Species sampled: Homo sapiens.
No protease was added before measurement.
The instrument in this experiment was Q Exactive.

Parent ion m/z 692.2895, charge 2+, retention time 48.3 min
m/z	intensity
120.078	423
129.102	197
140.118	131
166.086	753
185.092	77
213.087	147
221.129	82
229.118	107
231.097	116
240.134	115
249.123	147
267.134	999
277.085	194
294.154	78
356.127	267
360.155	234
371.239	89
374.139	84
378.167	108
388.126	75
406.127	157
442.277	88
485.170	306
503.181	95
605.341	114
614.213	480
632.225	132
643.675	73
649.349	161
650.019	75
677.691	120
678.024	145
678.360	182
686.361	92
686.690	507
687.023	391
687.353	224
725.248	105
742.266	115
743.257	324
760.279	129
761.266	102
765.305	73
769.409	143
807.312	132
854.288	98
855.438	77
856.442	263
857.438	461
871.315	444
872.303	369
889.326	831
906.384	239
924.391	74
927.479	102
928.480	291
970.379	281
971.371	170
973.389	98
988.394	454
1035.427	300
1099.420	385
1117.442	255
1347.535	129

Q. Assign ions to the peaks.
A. y(1) (166.086), y(2) (267.134), b(6) (760.279), b(7) (889.326), b(8) (988.394), b(9) (1117.442), y(2)-H2O (249.123), y(3)-H2O (378.167), b(3)-NH3 (356.127), b(4)-NH3 (485.170), b(5)-NH3 (614.213), b(6)-H2O (742.266), b(6)-NH3 (743.257), b(7)-H2O (871.315), b(7)-NH3 (872.303), b(8)-CH4SO (924.391), b(8)-H2O (970.379), b(8)-NH3 (971.371), b(9)-H2O (1099.420), internal ET-H2O (213.087), internal EV (229.118), internal ET (231.097), internal M(ox)E (277.085), internal PM(ox)E (374.139), internal M(ox)EE (406.127), internal PM(ox)EE (503.181), internal PM(ox)EEE (632.225), internal PM(ox)EEEE (761.266)

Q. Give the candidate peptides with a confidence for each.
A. QPM(ox)EEEEVETF
Chance of being right: 99%

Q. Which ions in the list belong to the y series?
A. y1 and y2.

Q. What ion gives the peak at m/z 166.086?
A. m/z 166.086: y(1), the last residue (F), charge 1+.

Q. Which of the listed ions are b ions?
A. b6, b7, b8 and b9.

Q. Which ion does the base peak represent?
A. m/z 267.134 corresponds to y(2), i.e. the last 2 residues (TF), charge 1+.